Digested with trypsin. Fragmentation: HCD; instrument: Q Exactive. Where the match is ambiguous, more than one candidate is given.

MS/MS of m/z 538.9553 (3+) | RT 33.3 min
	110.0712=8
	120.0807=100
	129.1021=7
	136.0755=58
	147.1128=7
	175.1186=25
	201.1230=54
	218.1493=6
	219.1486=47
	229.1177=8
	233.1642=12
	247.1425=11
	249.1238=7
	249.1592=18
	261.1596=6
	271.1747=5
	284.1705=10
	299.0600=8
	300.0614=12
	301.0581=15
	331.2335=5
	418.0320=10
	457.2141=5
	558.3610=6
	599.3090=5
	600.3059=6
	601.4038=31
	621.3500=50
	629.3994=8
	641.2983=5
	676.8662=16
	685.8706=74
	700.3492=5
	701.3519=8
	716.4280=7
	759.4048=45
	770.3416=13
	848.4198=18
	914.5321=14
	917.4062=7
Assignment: YLN(+0.98)GHSDVVAGAVIAK [60%]
Observed mass: 1613.844 Da
Annotation:
136.0755	imm. Y
201.1230	y2-NH3
249.1592	a2
110.0712	imm. H
629.3994	y7
147.1128	y1
129.1021	y1-H2O
218.1493	y2
558.3610	y6
331.2335	y3